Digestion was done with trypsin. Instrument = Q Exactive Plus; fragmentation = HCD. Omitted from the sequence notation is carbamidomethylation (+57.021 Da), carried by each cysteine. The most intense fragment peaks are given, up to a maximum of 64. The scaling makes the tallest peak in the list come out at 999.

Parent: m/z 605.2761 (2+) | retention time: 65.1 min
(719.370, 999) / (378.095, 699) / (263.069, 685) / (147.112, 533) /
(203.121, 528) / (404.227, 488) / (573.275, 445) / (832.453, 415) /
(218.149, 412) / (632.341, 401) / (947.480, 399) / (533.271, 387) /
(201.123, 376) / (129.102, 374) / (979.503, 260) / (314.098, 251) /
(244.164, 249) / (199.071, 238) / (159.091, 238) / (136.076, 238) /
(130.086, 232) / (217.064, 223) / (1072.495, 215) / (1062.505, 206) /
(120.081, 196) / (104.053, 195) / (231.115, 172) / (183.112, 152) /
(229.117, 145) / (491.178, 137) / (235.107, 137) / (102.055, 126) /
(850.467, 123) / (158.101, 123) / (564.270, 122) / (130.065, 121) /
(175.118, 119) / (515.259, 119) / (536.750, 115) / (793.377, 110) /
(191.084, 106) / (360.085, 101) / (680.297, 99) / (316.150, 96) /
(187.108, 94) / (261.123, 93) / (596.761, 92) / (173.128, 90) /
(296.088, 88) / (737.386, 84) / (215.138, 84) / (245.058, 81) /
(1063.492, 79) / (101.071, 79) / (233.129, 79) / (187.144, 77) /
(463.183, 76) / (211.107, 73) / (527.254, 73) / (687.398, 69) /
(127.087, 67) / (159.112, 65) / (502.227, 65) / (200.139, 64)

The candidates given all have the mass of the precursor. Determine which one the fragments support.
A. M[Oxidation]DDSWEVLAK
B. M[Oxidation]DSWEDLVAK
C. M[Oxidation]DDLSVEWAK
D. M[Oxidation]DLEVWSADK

Choice C, M[Oxidation]DDLSVEWAK.

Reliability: almost certain
Fragment ions:
E immonium: 102.055
M immonium: 104.053
y1-H2O: 129.102
y1-NH3: 130.086
y1: 147.112
W immonium: 159.091
internal SV-CO: 159.112
internal SV: 187.108
b2-CH4SO: 199.071
y2-H2O: 200.139
y2-NH3: 201.123
y2: 218.149
internal DL: 229.117
b2-H2O: 245.058
b2: 263.069
b3-CH4SO: 314.098
internal DLS: 316.150
b3-H2O: 360.085
b3: 378.095
y3: 404.227
a4: 463.183
b4: 491.178
internal SVEW: 502.227
y4-H2O: 515.259
y4: 533.271
parent-CH4SO 2+: 573.275
parent-NH3 2+: 596.761
y5: 632.341
y6: 719.370
y7: 832.453
y8: 947.480
y9: 1062.505